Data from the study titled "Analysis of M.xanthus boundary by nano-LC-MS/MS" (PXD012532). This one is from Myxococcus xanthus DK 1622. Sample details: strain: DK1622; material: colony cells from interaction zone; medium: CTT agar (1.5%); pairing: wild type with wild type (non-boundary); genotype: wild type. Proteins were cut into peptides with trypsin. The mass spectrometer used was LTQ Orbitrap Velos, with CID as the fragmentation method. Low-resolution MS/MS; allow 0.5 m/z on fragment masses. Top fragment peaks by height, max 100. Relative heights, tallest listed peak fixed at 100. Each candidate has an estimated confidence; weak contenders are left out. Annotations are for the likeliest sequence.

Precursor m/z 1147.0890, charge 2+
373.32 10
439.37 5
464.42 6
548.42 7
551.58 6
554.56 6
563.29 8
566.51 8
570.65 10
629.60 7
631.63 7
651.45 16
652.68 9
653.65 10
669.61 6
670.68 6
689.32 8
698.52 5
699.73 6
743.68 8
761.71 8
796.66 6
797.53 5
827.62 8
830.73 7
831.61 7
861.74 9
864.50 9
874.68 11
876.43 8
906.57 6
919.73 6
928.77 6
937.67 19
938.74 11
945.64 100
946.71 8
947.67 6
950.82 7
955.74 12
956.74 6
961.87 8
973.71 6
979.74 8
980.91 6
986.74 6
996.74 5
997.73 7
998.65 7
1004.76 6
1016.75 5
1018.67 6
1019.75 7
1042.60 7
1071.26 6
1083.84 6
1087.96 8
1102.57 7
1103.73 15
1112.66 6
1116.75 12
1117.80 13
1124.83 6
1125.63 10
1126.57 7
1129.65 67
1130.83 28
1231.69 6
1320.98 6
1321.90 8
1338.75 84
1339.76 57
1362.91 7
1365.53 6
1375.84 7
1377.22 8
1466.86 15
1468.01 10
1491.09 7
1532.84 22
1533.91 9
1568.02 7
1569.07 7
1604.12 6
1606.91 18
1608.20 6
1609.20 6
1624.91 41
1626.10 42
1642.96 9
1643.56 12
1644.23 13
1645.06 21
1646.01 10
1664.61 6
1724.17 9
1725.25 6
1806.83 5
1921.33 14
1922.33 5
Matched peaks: 1338.75 is y11, 1339.76 is y11 iso1, 1626.10 is y14 iso1, 1624.91 is y14, 937.67 is b9-H2O, 1606.91 is y14-H2O, 651.45 is y5, 1466.86 is y12, 955.74 is b9, 373.32 is y3, 570.65 is b5, 1468.01 is y12 iso1, 1125.63 is y9-NH3, 1642.96 is b15, 864.50 is y7, 979.74 is y8, 827.62 is b8, 1569.07 is y13 iso1, 1126.57 is y9-NH3 iso1, 1568.02 is y13, 669.61 is b6, 956.74 is b9 iso1, 980.91 is y8 iso1, 698.52 is a7, 439.37 is b4-H2O
Leading candidate: ELTLLVGTQPVYDNVYDPTR
Conf.: probable
Modified residues: none
Chemical formula: C103H161N25O34
Monoisotopic mass: 2292.1638 Da
Matched intensity: 36%
Backbone bonds with an ion: 9 of 19
Source protein: Alginate export domain-containing protein (MXAN_0219, Q1DFS2)
Position in protein: 235-254
Protein's organism: Myxococcus xanthus
Precursor neutral mass: 2292.163 Da